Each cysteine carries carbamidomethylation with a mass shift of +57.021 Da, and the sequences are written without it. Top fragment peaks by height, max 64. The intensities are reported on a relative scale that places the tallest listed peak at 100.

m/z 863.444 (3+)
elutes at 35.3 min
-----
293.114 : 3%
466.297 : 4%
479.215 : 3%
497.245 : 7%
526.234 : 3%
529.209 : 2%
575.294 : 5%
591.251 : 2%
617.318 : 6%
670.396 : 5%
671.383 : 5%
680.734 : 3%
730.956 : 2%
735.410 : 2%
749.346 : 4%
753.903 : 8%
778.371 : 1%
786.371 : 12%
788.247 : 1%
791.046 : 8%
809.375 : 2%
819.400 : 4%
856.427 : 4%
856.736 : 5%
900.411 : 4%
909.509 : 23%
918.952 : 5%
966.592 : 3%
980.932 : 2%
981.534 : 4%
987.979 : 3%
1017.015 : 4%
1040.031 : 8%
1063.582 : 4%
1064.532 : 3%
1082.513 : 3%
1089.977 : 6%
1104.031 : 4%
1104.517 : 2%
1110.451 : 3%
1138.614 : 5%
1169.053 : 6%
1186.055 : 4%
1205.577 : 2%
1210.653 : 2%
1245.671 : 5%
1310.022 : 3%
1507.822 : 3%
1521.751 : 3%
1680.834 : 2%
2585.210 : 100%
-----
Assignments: 909.509 is y9 | 786.371 is b9 | 753.903 is y16²⁺ | 670.396 is y6 | 1138.614 is y12 | 1521.751 is b18 | 1064.532 is b13-H2O | 1082.513 is b13
Proposed sequence: QAQSAASAAPGAAPAEAATGPAALLPDGR, probability 0.60
Precursor neutral mass: 2587.310 Da

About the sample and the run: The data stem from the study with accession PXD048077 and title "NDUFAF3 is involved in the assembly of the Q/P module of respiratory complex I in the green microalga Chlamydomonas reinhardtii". Sample: Chlamydomonas reinhardtii. The study asks how mitochondrial complex I, including the ferredoxin bridge and carbonic anhydrase domain, is assembled in Chlamydomonas reinhardtii, focusing on the assembly factor NDUFAF3. Mitochondria from a strain with C-terminally 3xFLAG-tagged NDUFAF3 were used for anti-FLAG immunoprecipitations, compared with wild-type mitochondria. Protein G immunoprecipitations with or without TYKY antibodies were also run, and interacting proteins were identified by mass spectrometry. Conditions of this sample: material: purified mitochondria; extract: immunoprecipitation eluate. Protease used: trypsin. Which instrument? Q Exactive.